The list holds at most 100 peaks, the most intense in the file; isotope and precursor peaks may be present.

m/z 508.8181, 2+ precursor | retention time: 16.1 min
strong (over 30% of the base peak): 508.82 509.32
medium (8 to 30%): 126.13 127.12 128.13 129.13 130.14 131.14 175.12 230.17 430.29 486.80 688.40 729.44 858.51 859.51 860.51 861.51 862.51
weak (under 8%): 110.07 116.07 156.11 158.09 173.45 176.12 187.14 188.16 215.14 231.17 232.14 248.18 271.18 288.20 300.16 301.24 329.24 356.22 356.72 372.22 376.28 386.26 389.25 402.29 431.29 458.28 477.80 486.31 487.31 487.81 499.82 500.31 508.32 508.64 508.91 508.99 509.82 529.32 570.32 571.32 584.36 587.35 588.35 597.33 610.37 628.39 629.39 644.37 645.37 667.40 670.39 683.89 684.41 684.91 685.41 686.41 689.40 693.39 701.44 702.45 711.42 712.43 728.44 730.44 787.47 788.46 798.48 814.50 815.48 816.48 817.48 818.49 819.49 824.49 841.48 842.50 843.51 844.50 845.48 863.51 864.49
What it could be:
1) (+229.16)-VTPTTIR - 0.99
Mass error: -1.2 ppm
Matched intensity: 68%
Cleavages seen: 5 of 6
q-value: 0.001
Observed mass: 1015.622 Da
Residues whose order the peaks leave open: P3-T4
Matched peaks: 175.12 y1+; 288.20 y2+; 389.25 y3+; 587.35 y5+; 688.40 y6+; 329.24 b1+; 430.29 b2+; 628.39 b4+; 729.44 b5+; 158.09 y1-NH3+; 271.18 y2-NH3+; 372.22 y3-NH3+; 570.32 y5-NH3+; 670.39 y6-H2O+; 610.37 b4-H2O+; 711.42 b5-H2O+; 301.24 a1+; 402.29 a2+; 701.44 a5+; 499.82 precursor-H2O++; 508.82 precursor++; 300.16 int. TPT; 230.17 whole tag; 126.13 reporter ion; 127.12 reporter ion; 128.13 reporter ion; 129.13 reporter ion; 130.14 reporter ion; 131.14 reporter ion; 176.12 y1+ 13C; 231.17 whole tag 13C; 431.29 b2+ 13C; 509.32 precursor++ 13C; 509.82 precursor++ 13C2; 571.32 y5-NH3+ 13C; 588.35 y5+ 13C; 629.39 b4+ 13C; 689.40 y6+ 13C; 702.45 a5+ 13C; 712.43 b5-H2O+ 13C; 730.44 b5+ 13C

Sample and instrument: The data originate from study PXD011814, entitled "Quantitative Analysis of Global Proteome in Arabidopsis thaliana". The sample under study is from Arabidopsis thaliana. Sample conditions: material: seedling. The proteins underwent trypsin digestion. MS2 spectra: HCD, acquired on Q Exactive.